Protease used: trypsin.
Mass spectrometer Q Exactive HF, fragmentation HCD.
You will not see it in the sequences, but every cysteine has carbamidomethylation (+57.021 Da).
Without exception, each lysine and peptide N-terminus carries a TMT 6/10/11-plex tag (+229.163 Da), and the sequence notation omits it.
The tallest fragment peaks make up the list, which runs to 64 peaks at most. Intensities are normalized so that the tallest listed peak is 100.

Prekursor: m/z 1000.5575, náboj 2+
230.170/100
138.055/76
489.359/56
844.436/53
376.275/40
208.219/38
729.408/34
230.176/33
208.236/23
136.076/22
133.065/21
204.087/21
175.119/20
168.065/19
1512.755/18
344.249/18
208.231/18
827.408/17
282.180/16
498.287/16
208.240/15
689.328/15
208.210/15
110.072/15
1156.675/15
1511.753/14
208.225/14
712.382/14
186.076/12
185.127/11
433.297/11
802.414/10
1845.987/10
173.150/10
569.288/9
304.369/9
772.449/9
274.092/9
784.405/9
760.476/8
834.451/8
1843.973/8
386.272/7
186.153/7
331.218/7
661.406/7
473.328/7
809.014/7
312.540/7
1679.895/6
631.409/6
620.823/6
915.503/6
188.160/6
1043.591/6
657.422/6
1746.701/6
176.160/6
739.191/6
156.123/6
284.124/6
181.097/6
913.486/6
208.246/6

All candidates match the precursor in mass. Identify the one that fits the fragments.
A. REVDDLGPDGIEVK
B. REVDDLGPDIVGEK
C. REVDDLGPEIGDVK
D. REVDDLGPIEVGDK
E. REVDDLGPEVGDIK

E.

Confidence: 99%
Peak annotations: 230.170 is intact tag, 284.124 is int GPE, 376.275 is y1, 386.272 is b1, 489.359 is y2, 498.287 is b2-NH3, 620.823 is b9^2+, 661.406 is y4, 712.382 is b4-NH3, 729.408 is b4, 760.476 is y5, 827.408 is b5-NH3, 844.436 is b5, 1043.591 is y8, 1156.675 is y9, 1511.753 is b12, 1512.755 is b12 M+1